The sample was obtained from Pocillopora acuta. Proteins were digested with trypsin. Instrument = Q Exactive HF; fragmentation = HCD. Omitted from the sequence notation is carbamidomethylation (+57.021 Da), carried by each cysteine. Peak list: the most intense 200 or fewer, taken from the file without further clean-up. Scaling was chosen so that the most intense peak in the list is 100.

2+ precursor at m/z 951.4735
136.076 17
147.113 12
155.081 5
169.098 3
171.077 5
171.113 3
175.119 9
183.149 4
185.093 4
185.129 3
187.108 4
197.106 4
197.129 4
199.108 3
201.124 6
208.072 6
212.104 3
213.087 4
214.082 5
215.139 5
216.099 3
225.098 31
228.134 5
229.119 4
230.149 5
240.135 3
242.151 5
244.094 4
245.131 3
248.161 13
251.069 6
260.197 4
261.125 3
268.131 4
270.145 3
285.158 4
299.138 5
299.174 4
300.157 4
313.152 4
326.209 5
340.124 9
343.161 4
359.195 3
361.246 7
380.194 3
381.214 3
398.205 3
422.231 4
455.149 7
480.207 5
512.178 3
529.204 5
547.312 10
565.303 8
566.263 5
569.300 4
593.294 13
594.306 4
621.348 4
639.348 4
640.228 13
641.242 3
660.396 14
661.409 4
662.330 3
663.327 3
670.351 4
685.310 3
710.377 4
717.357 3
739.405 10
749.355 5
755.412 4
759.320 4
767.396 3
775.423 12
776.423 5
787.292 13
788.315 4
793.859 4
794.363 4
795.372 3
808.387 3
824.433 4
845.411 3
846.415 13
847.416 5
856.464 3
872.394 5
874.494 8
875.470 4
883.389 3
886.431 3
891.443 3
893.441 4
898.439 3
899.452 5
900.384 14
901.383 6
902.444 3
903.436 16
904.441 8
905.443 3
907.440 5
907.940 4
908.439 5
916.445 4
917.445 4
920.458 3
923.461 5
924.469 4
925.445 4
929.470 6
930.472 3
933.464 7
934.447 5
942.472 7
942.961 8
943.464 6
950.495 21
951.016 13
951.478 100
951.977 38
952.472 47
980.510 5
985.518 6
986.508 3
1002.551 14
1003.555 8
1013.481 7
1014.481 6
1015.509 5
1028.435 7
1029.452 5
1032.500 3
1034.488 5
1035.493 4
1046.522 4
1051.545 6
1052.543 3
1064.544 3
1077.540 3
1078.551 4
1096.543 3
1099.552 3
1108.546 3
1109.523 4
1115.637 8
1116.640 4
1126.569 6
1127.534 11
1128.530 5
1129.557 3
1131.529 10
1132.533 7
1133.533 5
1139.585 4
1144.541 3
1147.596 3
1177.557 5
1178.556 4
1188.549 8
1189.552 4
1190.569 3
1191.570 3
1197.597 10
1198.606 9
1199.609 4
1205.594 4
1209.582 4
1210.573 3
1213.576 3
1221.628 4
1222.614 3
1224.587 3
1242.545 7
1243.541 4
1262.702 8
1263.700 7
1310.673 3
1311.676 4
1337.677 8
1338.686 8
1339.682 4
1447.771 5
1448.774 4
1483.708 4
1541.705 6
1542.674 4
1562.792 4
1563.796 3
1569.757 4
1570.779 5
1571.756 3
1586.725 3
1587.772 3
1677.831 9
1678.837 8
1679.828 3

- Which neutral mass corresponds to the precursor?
  1900.932 Da, from (m/z − 1.00728) × 2.

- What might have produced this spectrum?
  {"SHDDGQFIQVDLGEITK": "90%"}

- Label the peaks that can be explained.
  * 147.113 = y_1+
* 171.113 = int LG
* 197.106 = a_2+
* 197.129 = int IT-H2O
* 201.124 = int DL-CO
* 215.139 = int IT
* 225.098 = b_2+
* 228.134 = int QV
* 229.119 = int DL
* 230.149 = y_2-H2O+
* 242.151 = int IQ
* 248.161 = y_2+
* 300.157 = int LGE
* 340.124 = b_3+
* 343.161 = int QVD
* 361.246 = y_3+
* 455.149 = b_4+
* 512.178 = b_5+
* 547.312 = y_5+
* 640.228 = b_6+
* 660.396 = y_6+
* 775.423 = y_7+
* 776.423 = y_7+ M+1
* 787.292 = b_7+
* 856.464 = y_8-H2O+
* 872.394 = a_8+
* 874.494 = y_8+
* 899.452 = y_16-NH3++
* 900.384 = b_8+
* 901.383 = b_8+ M+1
* 942.472 = precursor-H2O++
* 942.961 = precursor-NH3++
* 943.464 = precursor-NH3++ M+1
* 985.518 = y_9-NH3+
* 1002.551 = y_9+
* 1003.555 = y_9+ M+1
* 1028.435 = b_9+
* 1109.523 = b_10-H2O+
* 1115.637 = y_10+
* 1116.640 = y_10+ M+1
* 1127.534 = b_10+
* 1128.530 = b_10+ M+1
* 1242.545 = b_11+
* 1243.541 = b_11+ M+1
* 1262.702 = y_11+
* 1263.700 = y_11+ M+1
* 1447.771 = y_13+
* 1448.774 = y_13+ M+1
* 1541.705 = b_14+
* 1562.792 = y_14+
* 1563.796 = y_14+ M+1
* 1677.831 = y_15+
* 1678.837 = y_15+ M+1
* 1679.828 = y_15+ M+2

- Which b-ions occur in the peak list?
  b2, b3, b4, b5, b6, b7, b8, b9, b10, b11 and b14.

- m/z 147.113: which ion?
  The identity of the m/z 147.113 peak is y_1+: the last residue (K), charge 1+.